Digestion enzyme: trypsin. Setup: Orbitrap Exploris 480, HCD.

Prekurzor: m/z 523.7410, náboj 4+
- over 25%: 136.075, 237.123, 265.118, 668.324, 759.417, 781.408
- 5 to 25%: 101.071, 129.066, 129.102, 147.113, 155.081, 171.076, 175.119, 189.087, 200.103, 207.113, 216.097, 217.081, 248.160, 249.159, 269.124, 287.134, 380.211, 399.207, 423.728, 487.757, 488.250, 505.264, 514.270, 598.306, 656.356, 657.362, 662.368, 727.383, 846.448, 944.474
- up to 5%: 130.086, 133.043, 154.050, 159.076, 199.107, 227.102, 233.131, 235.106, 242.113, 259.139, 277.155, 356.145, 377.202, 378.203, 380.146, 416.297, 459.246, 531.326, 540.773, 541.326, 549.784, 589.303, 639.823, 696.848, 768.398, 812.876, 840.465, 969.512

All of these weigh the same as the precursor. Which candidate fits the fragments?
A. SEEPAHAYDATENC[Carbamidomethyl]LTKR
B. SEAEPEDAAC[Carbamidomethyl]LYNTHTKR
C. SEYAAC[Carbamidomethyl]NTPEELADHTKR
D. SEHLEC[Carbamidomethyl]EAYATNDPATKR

C, which is SEYAAC[Carbamidomethyl]NTPEELADHTKR. Per candidate, the matched b and y ions number 2 for A, 3 for B, 11 for C and 2 for D.

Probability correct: 99%
Labelled peaks: immonium Y at 136.08, y10++ at 598.31, a2 at 189.09, b2 at 217.08, y1 at 175.12, y5 at 656.36, y10+++ at 399.21, y6 at 727.38, y4 at 541.33, immonium C(cam) at 133.04, y8 at 969.51, y12-H2O++ at 696.85, y7 at 840.47, internal PEE at 356.15, y9++ at 549.78, b3 at 380.15, y14-NH3++ at 812.88, y11-H2O++ at 639.82, y9-H2O++ at 540.77, y10-H2O++ at 589.30
Probably mixed in: TYLYQETK, charge 2, m/z 523.26; its peaks: y1 at 147.11, y2 at 248.16, b2 at 265.12, y3 at 377.20, b3 at 378.20, y4 at 505.26, y5 at 668.32, y6 at 781.41, y7 at 944.47